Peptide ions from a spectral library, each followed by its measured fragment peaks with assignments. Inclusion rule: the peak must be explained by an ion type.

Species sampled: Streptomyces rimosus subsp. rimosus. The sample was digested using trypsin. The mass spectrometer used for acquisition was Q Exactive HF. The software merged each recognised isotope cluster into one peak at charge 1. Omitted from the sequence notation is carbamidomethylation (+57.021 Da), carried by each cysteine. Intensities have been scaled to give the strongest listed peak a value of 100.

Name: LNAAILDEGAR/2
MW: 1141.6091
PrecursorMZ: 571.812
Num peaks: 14
86.10 100 Imm-L/I
158.09 9 y1-NH3+
175.12 32 y1+
186.09 7 internal NA
228.14 21 b2+
257.13 6 internal NAA
299.17 16 b3+
303.18 7 y3+
432.22 14 y4+
547.25 9 y5+
660.33 24 y6+
773.42 22 y7+
844.46 17 y8+
915.49 22 y9+
Probability correct: 99%

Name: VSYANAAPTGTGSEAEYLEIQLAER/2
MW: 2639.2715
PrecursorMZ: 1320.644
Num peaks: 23
186.09 7 internal AN
257.13 10 internal ANA
488.28 7 y4+
606.29 7 b6+
616.35 14 y5+
660.31 6 b7-NH3+
677.33 7 b7+
729.43 13 y6+
858.46 9 y7+
971.55 8 y8+
982.48 13 y18++
1134.62 14 y9+
1263.65 10 y10+
1311.65 7 p-H2O++
1334.70 17 y11+
1463.74 6 y12+
1607.81 10 y14+
1765.86 15 y16+
1945.95 17 y18-H2O+
1963.97 100 y18+
2035.01 14 y19+
2036.00 22 y19+ M+1
2106.00 6 y20+
Probability correct: 99%

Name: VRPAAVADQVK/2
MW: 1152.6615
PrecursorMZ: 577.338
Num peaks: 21
84.08 21 Imm-K-NH3
101.07 3 Imm-Q
101.11 3 Imm-K
129.10 31 y1-H2O+
130.09 5 y1-NH3+
147.11 10 y1+
228.17 2 y2-H2O+
239.15 7 b2-NH3+
240.13 4 internal PAA
246.18 3 y2+
256.18 4 b2+
357.21 3 y3-NH3+
560.31 3 y5+
594.38 4 b6+
665.41 4 b7+
780.44 18 b8+
898.50 6 y9+
908.50 13 b9+
979.57 6 a10+
1007.57 4 b10+
1153.67 100 p+
Probability correct: 99%